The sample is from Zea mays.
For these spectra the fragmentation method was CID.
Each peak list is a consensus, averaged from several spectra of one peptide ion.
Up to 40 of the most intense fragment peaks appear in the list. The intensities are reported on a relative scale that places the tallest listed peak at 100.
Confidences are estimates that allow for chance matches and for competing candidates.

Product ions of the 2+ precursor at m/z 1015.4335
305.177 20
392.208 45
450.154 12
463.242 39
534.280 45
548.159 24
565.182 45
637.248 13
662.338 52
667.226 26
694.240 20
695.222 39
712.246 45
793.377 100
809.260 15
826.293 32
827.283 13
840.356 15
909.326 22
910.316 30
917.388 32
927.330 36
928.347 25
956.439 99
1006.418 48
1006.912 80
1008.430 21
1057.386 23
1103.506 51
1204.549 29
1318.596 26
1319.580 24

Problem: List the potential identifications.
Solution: DGYNDFNTFYMQAASGTK
Estimated confidence: high, 99%

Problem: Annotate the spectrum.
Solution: 305.18 = y3 +GTK, 392.21 = y4 +S, 463.24 = y5 +A, 534.28 = y6 +A, 662.34 = y7 +Q, 793.38 = y8 +M, 956.44 = y9 +Y, 1103.51 = y10 +F, 1204.55 = y11 +T, 1318.60 = y12 +N, 450.15 = b4, 565.18 = b5 +D, 712.25 = b6 +F, 826.29 = b7 +N, 927.33 = b8 +T, 548.16 = b5-NH3, 694.24 = b6-H2O, 695.22 = b6-NH3, 809.26 = b7-NH3, 909.33 = b8-H2O, 910.32 = b8-NH3, 1057.39 = b9-NH3, 1006.42 = prec-H2O^2, 1006.91 = prec-NH3^2, 827.28 = b7 M+1, 928.35 = b8 M+1, 1319.58 = y12 M+1

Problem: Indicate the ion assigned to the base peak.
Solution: At m/z 793.377 the ion is y8, which denotes the last 8 residues (MQAASGTK), charge 1+.

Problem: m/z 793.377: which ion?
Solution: m/z 793.377 = y8; the last 8 residues (MQAASGTK), charge 1+.